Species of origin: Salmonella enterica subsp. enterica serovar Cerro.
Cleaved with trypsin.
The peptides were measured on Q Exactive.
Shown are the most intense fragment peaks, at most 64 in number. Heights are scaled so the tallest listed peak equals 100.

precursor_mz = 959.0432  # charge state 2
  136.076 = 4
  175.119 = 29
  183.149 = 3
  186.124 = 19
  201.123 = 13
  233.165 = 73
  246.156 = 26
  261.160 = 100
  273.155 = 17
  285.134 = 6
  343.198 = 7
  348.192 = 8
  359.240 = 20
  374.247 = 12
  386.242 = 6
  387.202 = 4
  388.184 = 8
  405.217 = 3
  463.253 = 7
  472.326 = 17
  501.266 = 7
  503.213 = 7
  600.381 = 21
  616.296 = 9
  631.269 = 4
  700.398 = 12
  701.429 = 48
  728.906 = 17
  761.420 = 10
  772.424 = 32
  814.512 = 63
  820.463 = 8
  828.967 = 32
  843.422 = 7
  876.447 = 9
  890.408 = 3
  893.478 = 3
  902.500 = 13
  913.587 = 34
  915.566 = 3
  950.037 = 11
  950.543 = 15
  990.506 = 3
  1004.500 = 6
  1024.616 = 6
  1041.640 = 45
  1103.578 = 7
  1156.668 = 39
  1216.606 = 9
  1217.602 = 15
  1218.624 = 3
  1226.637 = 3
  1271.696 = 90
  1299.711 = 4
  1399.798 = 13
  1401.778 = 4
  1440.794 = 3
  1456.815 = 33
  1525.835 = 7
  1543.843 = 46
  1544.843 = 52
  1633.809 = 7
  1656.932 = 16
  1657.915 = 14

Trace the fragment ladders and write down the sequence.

The uncharged mass of the precursor at m/z 959.0432 (2+) is 1916.072 Da.

For the y series, read from the C-terminus and start from water plus a proton (19.018):
y1 175.119: +156.101 = R
y2 246.156: +71.037 = A
y3 359.240: +113.084 = L/I
y4 472.326: +113.086 = L/I
y5 600.381: +128.055 = Q
y6 701.429: +101.048 = T
y7 814.512: +113.083 = L/I
y8 913.587: +99.075 = V
y9 1041.640: +128.053 = Q
y10 1156.668: +115.028 = D
y11 1271.696: +115.028 = D
y12 1399.798: +128.102 = K
y13 1456.815: +57.017 = G
y14 1543.843: +87.028 = S
y15 1656.932: +113.089 = L/I
From the final y ion to the full peptide (MH+): 260.15 = perhaps F + L/I (order unknown)

The b ladder begins at 1.007 (a proton) and is read from the N-terminus:
b2 261.160: +260.153 = perhaps F + L/I (order unknown)
b3 374.247: +113.087 = L/I
b(n) 761.420: +387.173 = an unread stretch
b(n) 876.447: +115.027 = D
b(n) 1004.500: +128.053 = Q
b(n) 1103.578: +99.078 = V

What the steps support is [gap 260.153]LSGKDDQVLTQLLAR; they leave the rest open. I and L are not distinguished.

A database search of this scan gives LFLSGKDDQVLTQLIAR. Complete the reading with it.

- LF: calculated 260.152, observed 260.153
Peptide mass: 1916.073 Da (calculated).

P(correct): 0.99
Fragment assignments:
y1 175.12
internal GK 186.12
internal LS 201.12
a2 233.17
y2 246.16
b2 261.16
internal SGK 273.16
internal LTQ 343.20
internal FLS 348.19
y3 359.24
b3 374.25
internal LSGK 386.24
internal SGKD 388.18
y4 472.33
y5 600.38
y12^2 700.40
y6 701.43
y13^2 728.91
b7 761.42
y14^2 772.42
y7 814.51
y15-NH3^2 820.46
y15^2 828.97
b8 876.45
y16^2 902.50
y8 913.59
p-H2O^2 950.04
p-H2O^2 iso1 950.54
b9 1004.50
y9-NH3 1024.62
y9 1041.64
b10 1103.58
y10 1156.67
y11 1271.70
y12 1399.80
y13 1456.82
y14-H2O 1525.84
y14 1543.84
y14 iso1 1544.84
y15 1656.93